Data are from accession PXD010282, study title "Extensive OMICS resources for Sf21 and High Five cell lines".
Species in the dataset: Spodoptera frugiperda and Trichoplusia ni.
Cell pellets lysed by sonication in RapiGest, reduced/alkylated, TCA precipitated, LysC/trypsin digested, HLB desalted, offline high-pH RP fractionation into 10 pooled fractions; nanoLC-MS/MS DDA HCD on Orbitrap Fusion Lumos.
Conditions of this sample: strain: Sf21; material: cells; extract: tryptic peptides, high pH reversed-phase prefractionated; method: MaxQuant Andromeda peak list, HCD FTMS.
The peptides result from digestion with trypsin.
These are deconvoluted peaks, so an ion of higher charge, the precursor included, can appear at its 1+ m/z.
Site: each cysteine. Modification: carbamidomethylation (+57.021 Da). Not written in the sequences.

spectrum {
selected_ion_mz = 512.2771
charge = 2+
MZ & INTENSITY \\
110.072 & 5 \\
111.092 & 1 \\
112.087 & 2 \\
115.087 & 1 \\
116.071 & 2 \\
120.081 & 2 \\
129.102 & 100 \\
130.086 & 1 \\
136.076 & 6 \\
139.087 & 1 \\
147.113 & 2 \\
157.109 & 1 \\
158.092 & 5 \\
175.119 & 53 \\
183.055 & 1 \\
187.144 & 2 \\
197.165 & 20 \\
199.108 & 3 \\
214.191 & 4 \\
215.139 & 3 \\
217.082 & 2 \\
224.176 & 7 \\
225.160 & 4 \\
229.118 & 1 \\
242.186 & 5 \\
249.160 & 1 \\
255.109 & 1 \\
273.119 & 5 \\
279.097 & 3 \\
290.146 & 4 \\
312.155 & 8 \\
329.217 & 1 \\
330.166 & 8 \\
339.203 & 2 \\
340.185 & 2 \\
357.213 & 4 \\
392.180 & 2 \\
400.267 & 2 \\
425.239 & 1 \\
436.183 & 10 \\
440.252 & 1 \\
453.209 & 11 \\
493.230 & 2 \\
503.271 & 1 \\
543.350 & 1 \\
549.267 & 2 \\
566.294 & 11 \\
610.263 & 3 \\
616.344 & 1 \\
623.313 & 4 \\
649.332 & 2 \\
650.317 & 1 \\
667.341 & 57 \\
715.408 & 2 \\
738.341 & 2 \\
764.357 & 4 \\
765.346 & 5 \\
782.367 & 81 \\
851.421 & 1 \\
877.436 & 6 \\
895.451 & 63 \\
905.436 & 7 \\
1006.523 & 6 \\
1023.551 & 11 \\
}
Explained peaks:
175.119 → y1 +R
290.146 → y2 +D
453.209 → y3 +Y
566.294 → y4 +L
667.341 → y5 +T
782.367 → y6 +D
895.451 → y7 +L
242.186 → b2 +KL
357.213 → b3 +D
157.109 → y1-18
158.092 → y1-17
273.119 → y2-17
436.183 → y3-17
549.267 → y4-17
649.332 → y5-18
650.317 → y5-17
764.357 → y6-18
765.346 → y6-17
877.436 → y7-18
224.176 → b2-18
225.160 → b2-17
339.203 → b3-18
340.185 → b3-17
440.252 → b4-18
214.191 → a2
329.217 → a3
503.271 → p-18^2
1023.551 → p
187.144 → internal TL-28
215.139 → internal TL
217.082 → internal DT
229.118 → internal LD
279.097 → internal YD
312.155 → internal LDT-18
330.166 → internal LDT
392.180 → internal LYD
493.230 → internal DTLY
112.087 → imm. R-17
136.076 → imm. Y
Hits:
- KLDTLYDR	0.99
Modifications: none
Molecular formula: C45H74N12O15
Calculated mass: 1022.5397 Da
Mass error: -0.0 ppm
Matched intensity: 70%
Bond coverage: 7 of 7
Order not shown by the fragments: none